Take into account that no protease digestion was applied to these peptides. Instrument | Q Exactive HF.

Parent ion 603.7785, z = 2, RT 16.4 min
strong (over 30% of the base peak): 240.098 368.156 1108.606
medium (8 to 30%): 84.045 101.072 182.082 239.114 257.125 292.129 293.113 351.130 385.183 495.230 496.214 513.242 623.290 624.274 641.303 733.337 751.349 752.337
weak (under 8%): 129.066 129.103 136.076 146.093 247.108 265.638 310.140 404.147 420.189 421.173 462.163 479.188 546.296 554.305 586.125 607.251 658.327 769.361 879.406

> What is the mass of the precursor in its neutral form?
The expression (m/z − 1.00728) × 2 evaluates to 1205.542 Da.

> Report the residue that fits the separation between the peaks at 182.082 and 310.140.
Measured gap 128.058 versus residue mass 128.059: a match to glutamine (Q).

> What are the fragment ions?
182.082 y1 +Y | 310.140 y2 +Q | 257.125 b2 +QQ | 385.183 b3 +Q | 513.242 b4 +Q | 641.303 b5 +Q | 769.361 b6 +Q | 292.129 y2-H2O | 293.113 y2-NH3 | 420.189 y3-H2O | 421.173 y3-NH3 | 239.114 b2-H2O | 240.098 b2-NH3 | 368.156 b3-NH3 | 495.230 b4-H2O | 496.214 b4-NH3 | 623.290 b5-H2O | 624.274 b5-NH3 | 751.349 b6-H2O | 752.337 b6-NH3 | 879.406 b7-H2O | 101.072 a1 | 84.045 immonium Q-NH3 | 136.076 immonium Y

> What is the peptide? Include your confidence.
QQQQQQQQY
Confidence: 0.99

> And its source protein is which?
Mediator of RNA polymerase II transcription subunit 12 (MED12, Q93074), residues 2069 to 2077.